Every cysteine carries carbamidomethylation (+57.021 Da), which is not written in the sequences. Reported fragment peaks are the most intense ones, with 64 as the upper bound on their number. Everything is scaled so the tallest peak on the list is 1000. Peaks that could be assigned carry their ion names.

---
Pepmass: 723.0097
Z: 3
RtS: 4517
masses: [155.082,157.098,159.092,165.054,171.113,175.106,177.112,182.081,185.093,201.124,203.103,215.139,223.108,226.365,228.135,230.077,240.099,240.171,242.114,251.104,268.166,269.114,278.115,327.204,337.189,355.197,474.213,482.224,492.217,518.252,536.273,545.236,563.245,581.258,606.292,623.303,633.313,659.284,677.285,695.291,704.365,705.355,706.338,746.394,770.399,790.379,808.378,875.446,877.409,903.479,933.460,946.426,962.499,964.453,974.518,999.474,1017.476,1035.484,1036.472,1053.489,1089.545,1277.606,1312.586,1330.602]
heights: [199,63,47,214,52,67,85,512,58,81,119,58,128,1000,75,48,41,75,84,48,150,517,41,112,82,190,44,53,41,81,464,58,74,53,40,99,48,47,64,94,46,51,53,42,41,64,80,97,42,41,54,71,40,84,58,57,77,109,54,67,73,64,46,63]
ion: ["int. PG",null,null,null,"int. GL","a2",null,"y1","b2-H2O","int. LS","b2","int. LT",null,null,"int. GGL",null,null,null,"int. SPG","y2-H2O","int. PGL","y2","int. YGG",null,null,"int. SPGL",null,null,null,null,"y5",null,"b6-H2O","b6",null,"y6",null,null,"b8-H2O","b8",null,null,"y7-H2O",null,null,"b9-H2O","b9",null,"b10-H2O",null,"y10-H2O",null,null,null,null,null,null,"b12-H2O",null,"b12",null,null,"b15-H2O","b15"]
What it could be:
  TTSGYAGGLSSAYGGLTSPGLSY (prob. 0.90)
Modifications: none
Elemental formula: C95H143N23O35
Theoretical neutral mass: 2166.0117 Da
Intensity explained: 53%
Bonds covered: 10 of 22
Organism: Homo sapiens
Measured neutral mass: 2166.007 Da
Peptide ends: one end was not made by the enzyme
Order taken from the database: S3-A6, S10-A12, Y13-G15, L16-T17, P19-L21

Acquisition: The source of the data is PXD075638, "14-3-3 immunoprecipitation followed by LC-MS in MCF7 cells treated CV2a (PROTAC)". Source organism: Homo sapiens. The study tests whether a molecular glue-based PROTAC (CV2a), linking a 14-3-3/ERα stabilizer to a VHL ligand, stabilizes the 14-3-3/ERα complex in cells. MCF7 cells were treated with vehicle (DMSO) or 10 µM CV2a for 6 or 24 h, and endogenous 14-3-3 was immunoprecipitated and its interactors were profiled by label-free LC-MS/MS. Sample details: strain: MCF7; material: cells; extract: pan-14-3-3 immunoprecipitation. Enzyme: trypsin. Run on Orbitrap Exploris 480, fragmented with HCD.